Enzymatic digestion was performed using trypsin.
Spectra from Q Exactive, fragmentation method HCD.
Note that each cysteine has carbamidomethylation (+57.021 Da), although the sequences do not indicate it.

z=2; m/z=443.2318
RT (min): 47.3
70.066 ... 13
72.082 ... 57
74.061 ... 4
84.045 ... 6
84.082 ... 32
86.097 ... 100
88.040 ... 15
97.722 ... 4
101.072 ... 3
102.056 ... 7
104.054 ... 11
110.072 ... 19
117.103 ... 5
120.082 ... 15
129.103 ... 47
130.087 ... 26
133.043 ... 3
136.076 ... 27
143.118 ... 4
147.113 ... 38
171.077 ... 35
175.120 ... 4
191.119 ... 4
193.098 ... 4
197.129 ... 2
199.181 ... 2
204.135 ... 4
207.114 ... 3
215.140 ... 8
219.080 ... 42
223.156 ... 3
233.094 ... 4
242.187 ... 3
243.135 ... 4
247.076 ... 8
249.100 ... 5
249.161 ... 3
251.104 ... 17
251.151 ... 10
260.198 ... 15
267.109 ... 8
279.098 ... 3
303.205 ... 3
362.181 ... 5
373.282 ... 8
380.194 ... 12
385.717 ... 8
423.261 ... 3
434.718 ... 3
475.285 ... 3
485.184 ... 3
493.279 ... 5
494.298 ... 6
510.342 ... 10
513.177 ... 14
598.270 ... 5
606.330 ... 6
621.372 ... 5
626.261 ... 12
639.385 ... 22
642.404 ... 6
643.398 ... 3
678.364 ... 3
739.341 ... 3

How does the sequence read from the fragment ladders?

The precursor is at m/z 443.2318, its charge is 2+, and its neutral mass is 884.449 Da.

y series, C-terminal residue first, counted from water plus a proton (19.018):
y1 147.113: +128.095 = K
y2 260.198: +113.085 = L/I
y3 373.282: +113.084 = L/I
y4 510.342: +137.060 = H
y5 639.385: +129.043 = E
The gap from the last y ion to the whole peptide (MH+) is 246.07, which corresponds to tentatively D + M, order unknown

b ions, from the N-terminus, starting at a proton (1.007):
b2 247.076: +246.069 = tentatively D + M, order unknown
b4 513.177: +266.101 = tentatively E + H, order unknown
b5 626.261: +113.084 = L/I
b6 739.341: +113.080 = L/I
MH+ - H2O - last b ion: 128.10 = K

Putting the steps together: <246.069>EHLLK. This is not a full sequence. Read L as L or I.

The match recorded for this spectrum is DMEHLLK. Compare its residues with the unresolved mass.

The gap of 246.069 is DM, calculated 246.067.
Whole peptide: calculated 884.443 Da, measured 884.449.

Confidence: 0.99
Fragment ions:
ion	m/z
imm L/I	86.097
y1-H2O	129.103
a2	219.080
y1	147.113
imm K-NH3	84.082
y1-NH3	130.087
y5	639.385
imm H	110.072
a1	88.040
y2	260.198
b4	513.177
b5	626.261
int EHL	380.194
imm M	104.054
y4	510.342
int HL	251.151
y6++	385.717
y3	373.282
int EH	267.109
b2	247.076
imm E	102.056
imm E-H2O	84.045
int EHL-H2O	362.181
int EHLL	493.279
a5	598.270
int EH-H2O	249.100
y5-H2O	621.372
int HL-CO	223.156
b6	739.341
precursor-NH3++	434.718
a4	485.184
y2-H2O	242.187